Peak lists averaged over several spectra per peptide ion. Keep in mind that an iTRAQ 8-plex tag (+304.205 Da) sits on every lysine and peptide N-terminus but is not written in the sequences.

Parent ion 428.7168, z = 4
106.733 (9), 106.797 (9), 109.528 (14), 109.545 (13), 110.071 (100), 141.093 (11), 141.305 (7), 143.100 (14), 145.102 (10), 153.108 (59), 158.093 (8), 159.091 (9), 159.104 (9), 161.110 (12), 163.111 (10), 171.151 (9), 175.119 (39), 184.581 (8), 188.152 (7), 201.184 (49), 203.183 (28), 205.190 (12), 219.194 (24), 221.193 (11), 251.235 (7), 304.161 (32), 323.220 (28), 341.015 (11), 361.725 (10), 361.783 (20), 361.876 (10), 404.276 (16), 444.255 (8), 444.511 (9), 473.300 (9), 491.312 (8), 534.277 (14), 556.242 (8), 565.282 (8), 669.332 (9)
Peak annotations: 110.07 immonium H; 158.09 y(1)-NH3; 159.09 immonium W; 175.12 y(1); 304.16 y(2); 534.28 b(3); 556.24 y(4); 669.33 y(5)
Top hit: GGDVSWHIHDER (confidence 0.90)
Elemental formula: C67[13C]7H110N23[15N]O23; Theoretical neutral mass: 1710.8381 Da; Share of listed intensity explained: 32%; Bonds covered: 5 of 11; Source protein: Aminomethyltransferase, mitochondrial (GDCST, O65396); Taxon: Arabidopsis thaliana; Residues whose order the peaks leave open: G1-D3, V4-H7, H9-D10

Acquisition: Source species: Arabidopsis thaliana. Frag. method: HCD.